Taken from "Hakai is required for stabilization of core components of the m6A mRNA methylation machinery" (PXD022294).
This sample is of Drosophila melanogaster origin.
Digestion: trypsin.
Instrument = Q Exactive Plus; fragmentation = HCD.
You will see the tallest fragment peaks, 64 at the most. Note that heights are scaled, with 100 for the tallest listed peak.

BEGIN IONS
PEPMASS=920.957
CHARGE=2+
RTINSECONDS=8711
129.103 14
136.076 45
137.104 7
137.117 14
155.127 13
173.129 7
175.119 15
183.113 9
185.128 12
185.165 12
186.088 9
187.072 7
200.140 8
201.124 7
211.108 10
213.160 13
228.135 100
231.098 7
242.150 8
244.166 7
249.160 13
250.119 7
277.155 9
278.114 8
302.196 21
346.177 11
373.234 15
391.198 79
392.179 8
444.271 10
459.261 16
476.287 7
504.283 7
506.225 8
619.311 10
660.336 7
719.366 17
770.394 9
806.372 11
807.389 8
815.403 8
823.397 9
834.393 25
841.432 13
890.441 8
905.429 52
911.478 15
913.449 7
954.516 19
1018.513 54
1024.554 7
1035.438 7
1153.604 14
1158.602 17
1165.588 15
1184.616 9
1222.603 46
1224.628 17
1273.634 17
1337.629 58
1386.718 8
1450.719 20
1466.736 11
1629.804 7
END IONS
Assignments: 155.127: y1; 302.196: y2; 373.234: y3; 444.271: y4; 719.366: y6; 834.393: y7; 905.429: y8; 1018.513: y9; 1165.588: y10; 1222.603: y11; 1337.629: y12; 1450.719: y13; 807.389: y14++; 228.135: b2; 391.198: b3; 504.283: b4; 619.311: b5; 823.397: b7; 137.117: y1-H2O; 770.394: y7-CH4SO; 841.432: y8-CH4SO; 954.516: y9-CH4SO; 1158.602: y11-CH4SO; 1273.634: y12-CH4SO; 1386.718: y13-CH4SO; 211.108: b2-NH3; 806.372: b7-NH3; 200.140: a2; 476.287: a4; 185.128: int LA; 187.072: int AD; 249.160: int YL-CO; 250.119: int NY-CO; 277.155: int YL; 278.114: int NY; 392.179: int YLD; 506.225: int NYLD; 136.076: imm(Y)
Candidate peptides:
- LNYLDGFLADM(ox)QAAFK(+8) | confident
Monoisotopic mass: 1839.8957 Da
Share of listed intensity explained: 76%
Backbone bonds with an ion: 13 of 15
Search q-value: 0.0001
Source protein: Signal recognition particle receptor subunit alpha homolog (SrpRalpha, Q9U5L1)
Neutral mass: 1839.899 Da